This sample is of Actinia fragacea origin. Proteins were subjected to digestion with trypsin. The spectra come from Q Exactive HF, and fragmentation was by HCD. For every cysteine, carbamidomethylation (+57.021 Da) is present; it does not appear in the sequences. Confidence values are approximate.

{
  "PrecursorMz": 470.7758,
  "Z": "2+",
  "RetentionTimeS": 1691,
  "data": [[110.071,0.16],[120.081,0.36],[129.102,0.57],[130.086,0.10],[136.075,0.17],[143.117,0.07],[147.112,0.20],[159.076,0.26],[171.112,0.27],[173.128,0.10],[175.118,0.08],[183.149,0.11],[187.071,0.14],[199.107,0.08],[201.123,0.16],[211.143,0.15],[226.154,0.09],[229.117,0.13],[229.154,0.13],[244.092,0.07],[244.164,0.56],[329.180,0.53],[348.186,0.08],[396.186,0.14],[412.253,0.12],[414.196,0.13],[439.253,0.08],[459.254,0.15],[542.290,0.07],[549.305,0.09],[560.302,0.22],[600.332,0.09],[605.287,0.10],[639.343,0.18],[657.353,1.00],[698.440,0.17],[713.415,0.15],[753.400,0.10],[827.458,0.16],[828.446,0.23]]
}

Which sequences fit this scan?
LGLPTGGTPK
Est. probability: 99%
Next best: n/a

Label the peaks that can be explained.
129.102: y(1)-H2O | 130.086: y(1)-NH3 | 143.117: a(2) | 147.112: y(1) | 159.076: internal TG | 171.112: b(2) | 183.149: internal LP-CO | 199.107: internal PT | 211.143: internal LP | 226.154: y(2)-H2O | 244.164: y(2) | 329.180: y(7)++ | 414.196: internal PTGGT | 459.254: y(5) | 542.290: y(6)-H2O | 560.302: y(6) | 639.343: y(7)-H2O | 657.353: y(7) | 827.458: y(9)

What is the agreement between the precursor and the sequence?
m/z calculated: 470.7767. Resulting error: -2.0 ppm.

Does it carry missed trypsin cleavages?
No.

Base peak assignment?
m/z 657.353 represents y(7), namely the last 7 residues (PTGGTPK), charge 1+.